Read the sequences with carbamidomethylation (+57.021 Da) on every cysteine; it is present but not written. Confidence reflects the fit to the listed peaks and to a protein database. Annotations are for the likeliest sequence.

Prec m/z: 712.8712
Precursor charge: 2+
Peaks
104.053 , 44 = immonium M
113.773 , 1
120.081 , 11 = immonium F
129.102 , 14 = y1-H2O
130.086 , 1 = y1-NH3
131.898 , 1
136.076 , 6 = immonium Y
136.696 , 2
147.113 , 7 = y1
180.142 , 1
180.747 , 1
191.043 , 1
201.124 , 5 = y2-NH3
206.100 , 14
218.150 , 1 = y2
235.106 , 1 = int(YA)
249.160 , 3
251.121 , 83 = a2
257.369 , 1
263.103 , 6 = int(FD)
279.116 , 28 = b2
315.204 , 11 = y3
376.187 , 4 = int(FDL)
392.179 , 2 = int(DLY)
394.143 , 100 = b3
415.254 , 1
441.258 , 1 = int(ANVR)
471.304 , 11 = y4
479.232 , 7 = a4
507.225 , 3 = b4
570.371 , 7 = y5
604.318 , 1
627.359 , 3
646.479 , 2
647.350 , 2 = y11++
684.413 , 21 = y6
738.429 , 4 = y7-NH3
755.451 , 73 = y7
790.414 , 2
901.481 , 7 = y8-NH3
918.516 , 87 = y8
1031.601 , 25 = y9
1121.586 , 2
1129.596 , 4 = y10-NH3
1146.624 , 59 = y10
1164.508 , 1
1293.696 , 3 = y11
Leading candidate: MFDLYANVRPAK
Confidence: 99%
PTMs: none
Elemental formula: C65H101N17O17S
Theoretical neutral mass: 1423.7282 Da
Protein: 3-isopropylmalate dehydrogenase (leuB, A0A060HEI4)
Protein positions: 89-100
Organism: Nitrososphaera viennensis
Order taken from the database: none

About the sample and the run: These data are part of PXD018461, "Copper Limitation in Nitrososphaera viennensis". Derived from Nitrososphaera viennensis EN76. Experimental condition: strain: EN76; material: cells; treatment: copper limitation (TETA chelator); time: 13 days; extract: TRIzol protein extract. The protease used was trypsin. Data were collected on Q Exactive Plus. Processing: isotope clusters collapsed and converted to charge 1; other peaks left as measured.